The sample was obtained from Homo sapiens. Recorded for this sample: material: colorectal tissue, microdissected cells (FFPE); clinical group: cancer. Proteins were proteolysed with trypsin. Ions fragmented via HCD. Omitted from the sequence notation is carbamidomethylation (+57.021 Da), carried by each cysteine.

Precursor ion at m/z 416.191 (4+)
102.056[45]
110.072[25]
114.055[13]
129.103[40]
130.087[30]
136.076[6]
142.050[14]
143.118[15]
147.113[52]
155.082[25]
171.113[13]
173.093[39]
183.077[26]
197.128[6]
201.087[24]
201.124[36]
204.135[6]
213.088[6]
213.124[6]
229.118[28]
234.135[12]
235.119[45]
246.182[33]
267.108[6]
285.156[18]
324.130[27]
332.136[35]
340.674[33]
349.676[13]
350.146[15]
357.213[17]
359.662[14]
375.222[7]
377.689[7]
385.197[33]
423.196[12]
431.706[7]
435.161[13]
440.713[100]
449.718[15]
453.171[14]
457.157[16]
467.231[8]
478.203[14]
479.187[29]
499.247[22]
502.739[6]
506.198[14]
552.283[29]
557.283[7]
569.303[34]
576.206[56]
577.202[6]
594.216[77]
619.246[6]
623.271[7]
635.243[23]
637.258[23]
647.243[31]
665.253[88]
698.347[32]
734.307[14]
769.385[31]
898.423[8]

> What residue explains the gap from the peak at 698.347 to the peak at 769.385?
A residue mass of 71.037, that of alanine (A), matches the observed gap of 71.038.

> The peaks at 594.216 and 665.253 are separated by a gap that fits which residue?
Gap of 71.037 observed, consistent with residue mass 71.037 for alanine (A).

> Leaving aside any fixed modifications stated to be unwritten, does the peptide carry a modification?
No, none.

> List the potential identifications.
HPDEDAVEAEGHEVK (secure)

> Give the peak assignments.
102.056: imm(E), 110.072: imm(H), 129.103: y1-18, 130.087: y1-17, 143.118: AV-28 internal, 147.113: y1, 171.113: AV internal, 173.093: EA-28 internal, 183.077: EA-18 internal, 201.087: EA internal, 201.124: VE-28 internal, 213.088: PD internal, 229.118: VE internal, 235.119: b2, 246.182: y2, 267.108: HE internal, 285.156: y5(2+), 324.130: EGH internal, 332.136: b3-18, 340.674: y6-18(2+), 349.676: y6(2+), 350.146: b3, 357.213: y3-18, 375.222: y3, 385.197: y7(2+), 423.196: GHEV internal, 440.713: y8-18(2+), 449.718: y8(2+), 453.171: EGHE internal, 457.157: PDED internal, 479.187: b4, 499.247: y9(2+), 552.283: y5-17, 569.303: y5, 576.206: b5-18, 594.216: b5, 637.258: a6, 647.243: b6-18, 665.253: b6, 698.347: y6, 769.385: y7, 898.423: y8

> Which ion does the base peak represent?
m/z 440.713 represents y8-18(2+), namely the last 8 residues (EAEGHEVK), charge 2+ after loss of water.

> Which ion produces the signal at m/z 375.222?
m/z 375.222 represents y3, namely the last 3 residues (EVK), charge 1+.